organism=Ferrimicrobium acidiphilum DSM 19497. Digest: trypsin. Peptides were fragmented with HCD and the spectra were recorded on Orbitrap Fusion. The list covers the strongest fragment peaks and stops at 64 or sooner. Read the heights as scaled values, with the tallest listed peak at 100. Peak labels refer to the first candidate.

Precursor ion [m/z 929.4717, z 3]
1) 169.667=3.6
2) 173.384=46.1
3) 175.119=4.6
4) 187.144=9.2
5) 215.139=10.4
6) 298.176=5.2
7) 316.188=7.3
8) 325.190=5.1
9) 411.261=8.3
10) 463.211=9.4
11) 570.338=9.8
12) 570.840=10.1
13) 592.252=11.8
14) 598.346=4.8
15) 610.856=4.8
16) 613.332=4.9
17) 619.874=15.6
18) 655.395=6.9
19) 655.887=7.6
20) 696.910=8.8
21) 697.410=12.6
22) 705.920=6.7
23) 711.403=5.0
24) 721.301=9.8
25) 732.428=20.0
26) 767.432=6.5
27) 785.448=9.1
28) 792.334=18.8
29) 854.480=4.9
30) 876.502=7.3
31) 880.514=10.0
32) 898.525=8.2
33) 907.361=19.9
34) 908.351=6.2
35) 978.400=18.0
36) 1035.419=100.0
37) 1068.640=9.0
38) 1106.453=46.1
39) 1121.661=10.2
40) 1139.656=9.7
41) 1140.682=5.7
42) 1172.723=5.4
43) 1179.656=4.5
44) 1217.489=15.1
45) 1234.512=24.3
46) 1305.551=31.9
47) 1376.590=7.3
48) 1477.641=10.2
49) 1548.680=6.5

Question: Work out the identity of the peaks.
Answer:
- 175.119: y1
- 463.211: y3
- 592.252: y4
- 721.301: y5
- 792.334: y6
- 907.361: y7
- 978.400: y8
- 1035.419: y9
- 1106.453: y10
- 1234.512: y11
- 1305.551: y12
- 1376.590: y13
- 1477.641: y14
- 1548.680: y15
- 215.139: b2
- 316.188: b3
- 785.448: b8
- 898.525: b9
- 1068.640: b11
- 1139.656: b12
- 1217.489: y11-17
- 298.176: b3-18
- 411.261: b4-18
- 767.432: b8-18
- 880.514: b9-18
- 1121.661: b12-18
- 187.144: a2

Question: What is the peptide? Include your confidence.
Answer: TLTLGEGLIAVAVATAAQAGADAEEC[Carbamidomethyl]QR
Confidence: secure
Close rivals: none

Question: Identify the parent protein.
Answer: DegV domain-containing protein (FEAC_18170, A0A0D8FT53), residues 118 to 145.

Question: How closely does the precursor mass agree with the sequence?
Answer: That is an error of +0.6 ppm, since the calculated m/z is 929.4712.